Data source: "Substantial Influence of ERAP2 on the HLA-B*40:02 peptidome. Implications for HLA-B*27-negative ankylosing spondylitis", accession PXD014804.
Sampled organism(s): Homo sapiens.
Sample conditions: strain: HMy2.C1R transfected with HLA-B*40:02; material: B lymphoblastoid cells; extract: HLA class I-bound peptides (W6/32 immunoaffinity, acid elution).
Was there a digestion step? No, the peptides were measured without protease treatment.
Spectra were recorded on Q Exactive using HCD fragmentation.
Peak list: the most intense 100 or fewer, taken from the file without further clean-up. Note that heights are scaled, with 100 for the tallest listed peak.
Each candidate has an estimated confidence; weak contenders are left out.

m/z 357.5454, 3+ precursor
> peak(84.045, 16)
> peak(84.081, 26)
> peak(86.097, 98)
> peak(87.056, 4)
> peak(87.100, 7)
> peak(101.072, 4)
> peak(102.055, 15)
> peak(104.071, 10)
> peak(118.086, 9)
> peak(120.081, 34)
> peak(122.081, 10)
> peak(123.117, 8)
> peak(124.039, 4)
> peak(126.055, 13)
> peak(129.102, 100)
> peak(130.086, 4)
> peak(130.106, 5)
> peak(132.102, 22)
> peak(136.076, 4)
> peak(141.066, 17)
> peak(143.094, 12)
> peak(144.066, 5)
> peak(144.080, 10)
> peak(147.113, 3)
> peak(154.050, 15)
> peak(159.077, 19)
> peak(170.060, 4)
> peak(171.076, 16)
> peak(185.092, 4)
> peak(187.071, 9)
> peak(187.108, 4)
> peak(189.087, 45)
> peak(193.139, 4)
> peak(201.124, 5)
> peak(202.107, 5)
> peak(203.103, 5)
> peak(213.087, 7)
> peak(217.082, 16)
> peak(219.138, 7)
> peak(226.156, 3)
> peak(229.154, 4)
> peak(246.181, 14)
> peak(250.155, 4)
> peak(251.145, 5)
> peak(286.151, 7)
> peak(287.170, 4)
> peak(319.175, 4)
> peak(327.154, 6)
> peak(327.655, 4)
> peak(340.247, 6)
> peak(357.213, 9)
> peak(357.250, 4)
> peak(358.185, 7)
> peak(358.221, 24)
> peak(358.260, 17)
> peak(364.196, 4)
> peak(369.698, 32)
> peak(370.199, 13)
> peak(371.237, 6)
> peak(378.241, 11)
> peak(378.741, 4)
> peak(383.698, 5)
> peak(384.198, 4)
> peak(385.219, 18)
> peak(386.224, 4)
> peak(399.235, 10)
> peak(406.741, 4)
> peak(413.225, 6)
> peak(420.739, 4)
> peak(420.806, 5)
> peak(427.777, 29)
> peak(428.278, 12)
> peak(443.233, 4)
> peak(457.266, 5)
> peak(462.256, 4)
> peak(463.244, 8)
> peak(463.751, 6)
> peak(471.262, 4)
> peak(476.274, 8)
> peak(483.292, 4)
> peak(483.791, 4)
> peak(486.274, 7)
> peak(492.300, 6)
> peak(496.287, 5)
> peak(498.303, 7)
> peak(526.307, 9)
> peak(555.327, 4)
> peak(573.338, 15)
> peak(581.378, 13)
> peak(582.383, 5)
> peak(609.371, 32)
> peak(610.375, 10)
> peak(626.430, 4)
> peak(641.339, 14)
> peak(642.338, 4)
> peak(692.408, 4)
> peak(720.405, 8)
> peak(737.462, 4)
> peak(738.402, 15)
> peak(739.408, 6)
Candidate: SELREPLKV
Reliability: secure, 99%
Modifications: none
Chemical formula: C47H83N13O15
Intensity explained: 30%
Backbone bonds with an ion: 5 of 8
Source protein: AP-5 complex subunit beta-1 (AP5B1, Q2VPB7)
Organism: Homo sapiens
Assignments: 86.097 -> imm L/I, 189.087 -> a2, 427.777 -> y7^2+, 84.081 -> imm K-NH3, 84.045 -> imm E-H2O, 217.082 -> b2, 102.055 -> imm E, 246.181 -> y2, 428.278 -> y7^2+ isotope, 399.235 -> ELR internal, 118.086 -> y1, 87.100 -> imm L/I isotope, 492.300 -> y8^2+, 371.237 -> y6^2+, 413.225 -> b7^2+, 496.287 -> LREP internal, 229.154 -> y2-NH3, 483.791 -> y8-H2O^2+ isotope, 483.292 -> y8-H2O^2+